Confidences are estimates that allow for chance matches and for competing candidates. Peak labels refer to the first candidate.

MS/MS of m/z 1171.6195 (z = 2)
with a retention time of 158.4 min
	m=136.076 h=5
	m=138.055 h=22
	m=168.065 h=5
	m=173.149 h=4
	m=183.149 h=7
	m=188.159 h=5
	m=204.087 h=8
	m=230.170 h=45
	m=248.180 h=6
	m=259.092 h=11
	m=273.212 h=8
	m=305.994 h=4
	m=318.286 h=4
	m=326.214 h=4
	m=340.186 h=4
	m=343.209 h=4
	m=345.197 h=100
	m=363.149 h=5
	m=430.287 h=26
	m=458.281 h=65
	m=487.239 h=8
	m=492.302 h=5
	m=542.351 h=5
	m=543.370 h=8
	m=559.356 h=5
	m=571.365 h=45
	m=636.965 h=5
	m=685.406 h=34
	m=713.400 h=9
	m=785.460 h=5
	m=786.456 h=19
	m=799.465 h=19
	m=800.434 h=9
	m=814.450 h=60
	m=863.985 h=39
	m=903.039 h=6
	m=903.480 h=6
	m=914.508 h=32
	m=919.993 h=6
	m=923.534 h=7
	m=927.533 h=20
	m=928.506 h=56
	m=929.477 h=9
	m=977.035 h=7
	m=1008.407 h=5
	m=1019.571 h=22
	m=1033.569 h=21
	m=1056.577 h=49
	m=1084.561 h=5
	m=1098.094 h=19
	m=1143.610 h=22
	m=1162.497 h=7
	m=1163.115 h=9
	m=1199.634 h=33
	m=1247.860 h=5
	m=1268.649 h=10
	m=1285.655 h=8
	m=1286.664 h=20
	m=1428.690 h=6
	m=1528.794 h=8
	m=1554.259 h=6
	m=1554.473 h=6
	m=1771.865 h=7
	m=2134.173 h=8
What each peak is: {"345.197": "b1", "458.281": "b2", "814.450": "b5", "928.506": "b12++", "1056.577": "b7", "571.365": "b3", "230.170": "whole tag", "863.985": "b11++", "685.406": "b4", "1199.634": "y8", "430.287": "a2", "1143.610": "b8", "1033.569": "b14++", "927.533": "b6", "1286.664": "y9", "1098.094": "b15++", "786.456": "a5", "799.465": "b10++", "259.092": "y2-H2O", "1268.649": "y9-H2O", "713.400": "internal-PK[TMT6plex]EE", "1163.115": "prec-NH3++", "1528.794": "y11", "543.370": "a3", "487.239": "y4", "1771.865": "y13", "923.534": "internal-PK[TMT6plex]EEPI", "977.035": "b13++", "919.993": "b12-NH3++", "542.351": "internal-SPK[TMT6plex]", "340.186": "internal-EPI"}
Putative IDs:
1. [TMT6plex]-DLLNELESPK[TMT6plex]EEPIEE, probability 0.99
Modifications: a TMT 6/10/11-plex tag on the N-terminus and a TMT 6/10/11-plex tag on K10
Molecular formula: C97[13C]8H170N20[15N]2O37
Error: -2.6 ppm
Bonds covered: 14 of 15
Source protein: WD repeat-containing protein 11 (WDR11, Q9BZH6)
Order not shown by the fragments: P9-K10

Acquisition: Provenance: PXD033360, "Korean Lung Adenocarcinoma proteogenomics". The material is from Homo sapiens. Proteolysis: trypsin. Recorded with HCD fragmentation (instrument: Q Exactive).